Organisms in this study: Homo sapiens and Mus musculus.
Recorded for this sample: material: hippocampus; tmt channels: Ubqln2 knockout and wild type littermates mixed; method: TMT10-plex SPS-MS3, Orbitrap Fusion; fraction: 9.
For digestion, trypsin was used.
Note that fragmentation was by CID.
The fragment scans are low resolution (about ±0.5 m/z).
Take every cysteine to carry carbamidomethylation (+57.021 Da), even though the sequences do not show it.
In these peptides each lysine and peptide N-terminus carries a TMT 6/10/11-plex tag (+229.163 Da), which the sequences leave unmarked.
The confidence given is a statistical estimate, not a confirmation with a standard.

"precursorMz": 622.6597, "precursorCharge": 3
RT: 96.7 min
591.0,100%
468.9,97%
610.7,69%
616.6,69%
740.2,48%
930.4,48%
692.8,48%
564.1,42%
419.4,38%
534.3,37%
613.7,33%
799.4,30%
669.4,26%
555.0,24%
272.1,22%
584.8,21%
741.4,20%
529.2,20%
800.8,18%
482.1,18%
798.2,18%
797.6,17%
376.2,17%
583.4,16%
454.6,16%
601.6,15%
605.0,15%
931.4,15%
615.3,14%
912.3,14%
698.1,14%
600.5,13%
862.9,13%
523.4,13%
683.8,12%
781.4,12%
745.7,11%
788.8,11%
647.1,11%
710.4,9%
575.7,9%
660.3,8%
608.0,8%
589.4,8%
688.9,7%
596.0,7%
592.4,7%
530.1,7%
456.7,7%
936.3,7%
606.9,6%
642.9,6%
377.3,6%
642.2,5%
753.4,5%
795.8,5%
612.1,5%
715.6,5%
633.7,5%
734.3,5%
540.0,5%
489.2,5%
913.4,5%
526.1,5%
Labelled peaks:
272.1: y2 +PR
583.4: y5 +TPI
799.4: y7 +TD
930.4: y8 +M
564.1: y10^2 +PV
669.4: y12^2 +PN
529.2: b3 +SPD
740.2: b5 +PN
936.3: b7 +PV
468.9: b7^2
534.3: b8^2 +M
584.8: b9^2 +T
642.2: b10^2 +D
692.8: b11^2 +T
781.4: y7-H2O
912.3: y8-H2O
456.7: y8-H2O^2
575.7: b9-H2O^2
683.8: b11-H2O^2
616.6: precursor-H2O^3
530.1: b3 13C
931.4: y8 13C
Proposed peptide: SPDPNPVMTDTPIPR
ID confidence: 99%
Runners-up: none in contention
Modifications: only the fixed ones; Elemental formula: C78[13C]4H133N20[15N]O26S; Calculated monoisotopic mass: 1864.9556 Da; Mass error: +0.9 ppm; From protein: Neogenin (Neo1, P97798); Position in protein: 1209-1223; Residues whose order the peaks leave open: S1-D3, P4-N5, P6-V7, P12-I13, P14-R15